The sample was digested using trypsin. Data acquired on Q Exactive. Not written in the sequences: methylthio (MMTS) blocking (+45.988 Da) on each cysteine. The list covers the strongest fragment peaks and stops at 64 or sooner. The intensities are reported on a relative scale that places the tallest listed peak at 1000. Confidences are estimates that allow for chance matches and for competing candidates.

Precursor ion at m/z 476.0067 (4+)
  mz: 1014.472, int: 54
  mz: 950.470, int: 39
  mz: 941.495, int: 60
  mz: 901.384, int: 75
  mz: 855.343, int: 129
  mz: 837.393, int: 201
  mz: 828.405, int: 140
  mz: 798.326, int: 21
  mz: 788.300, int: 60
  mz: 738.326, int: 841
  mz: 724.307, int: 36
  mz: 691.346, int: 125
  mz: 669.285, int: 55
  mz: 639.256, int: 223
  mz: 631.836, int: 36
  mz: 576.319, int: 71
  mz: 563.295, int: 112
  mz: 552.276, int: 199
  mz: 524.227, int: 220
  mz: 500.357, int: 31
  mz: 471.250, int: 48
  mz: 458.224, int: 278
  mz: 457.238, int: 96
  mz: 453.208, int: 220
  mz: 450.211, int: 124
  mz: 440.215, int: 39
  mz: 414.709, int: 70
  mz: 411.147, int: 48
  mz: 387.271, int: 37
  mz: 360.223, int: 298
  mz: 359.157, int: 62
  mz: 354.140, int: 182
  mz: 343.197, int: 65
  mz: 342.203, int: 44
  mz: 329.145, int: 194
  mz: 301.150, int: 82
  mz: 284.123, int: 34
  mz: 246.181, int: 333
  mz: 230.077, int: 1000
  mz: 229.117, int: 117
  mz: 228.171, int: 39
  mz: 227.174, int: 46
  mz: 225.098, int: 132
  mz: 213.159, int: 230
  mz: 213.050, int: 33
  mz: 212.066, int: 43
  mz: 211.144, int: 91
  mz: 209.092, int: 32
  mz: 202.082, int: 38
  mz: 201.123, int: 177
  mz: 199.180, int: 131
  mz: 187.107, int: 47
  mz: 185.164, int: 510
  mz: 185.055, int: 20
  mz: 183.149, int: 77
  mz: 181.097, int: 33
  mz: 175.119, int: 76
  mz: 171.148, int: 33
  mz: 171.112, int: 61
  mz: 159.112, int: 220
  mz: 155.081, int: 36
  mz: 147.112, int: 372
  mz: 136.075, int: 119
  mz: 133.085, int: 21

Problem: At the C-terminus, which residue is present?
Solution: Arginine (R).

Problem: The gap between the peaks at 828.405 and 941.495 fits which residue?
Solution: The gap amounts to 113.090; the matching residue is leucine or isoleucine (L/I) at residue mass 113.084.

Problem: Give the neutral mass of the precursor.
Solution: Multiplying (m/z − 1.00728) by 4 gives a neutral mass of 1899.998 Da.

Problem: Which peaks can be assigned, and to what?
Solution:
ion	m/z
y1	175.12
y4	450.21
y5	563.30
y6	691.35
y7	828.41
y7²⁺	414.71
y8	941.50
y8²⁺	471.25
y10²⁺	576.32
b2	225.10
b3	354.14
b4	453.21
b5	552.28

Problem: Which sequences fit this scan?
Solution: SHEVVPTPLIHQISGMR - confident, 99%